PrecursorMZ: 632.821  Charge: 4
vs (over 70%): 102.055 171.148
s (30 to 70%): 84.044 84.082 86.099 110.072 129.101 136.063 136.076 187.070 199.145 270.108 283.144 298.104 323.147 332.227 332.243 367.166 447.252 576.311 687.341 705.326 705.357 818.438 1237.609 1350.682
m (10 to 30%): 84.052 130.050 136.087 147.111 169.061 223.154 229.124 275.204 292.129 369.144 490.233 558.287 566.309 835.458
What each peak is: 147.111 = y1 +K | 275.204 = y2 +K | 332.227 = y3 +G | 447.252 = y4 +N(+0.98) | 705.326 = y6 +EE | 818.438 = y7 +I | 1237.609 = y11 | 1350.682 = y12 +I | 199.145 = b2 +VV | 129.101 = y1-H2O | 558.287 = y5-H2O | 687.341 = y6-H2O | 171.148 = a2 | 292.129 = int. GAY | 84.044 = imm. E-H2O | 86.099 = imm. L/I | 102.055 = imm. E | 110.072 = imm. H | 136.076 = imm. Y
Suggested sequence: VVEGEAGGITQHIGAYQIEEN(+0.98)GKK
Estimated confidence: fairly high, 90%
Molecular formula: C109H174N30O39; Matched intensity: 55%; Source protein: Translation initiation factor IF-2 (infB, P17889); Organism: Bacillus subtilis; Observed mass: 2527.255 Da; Order not shown by the fragments: E3-H12, G14-Q17

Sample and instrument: Sample organism: Bacillus subtilis. Recorded for this sample: extract: phosphopeptide enrichment. The sample was digested using trypsin. Mass spectrometer used: TripleTOF 5600.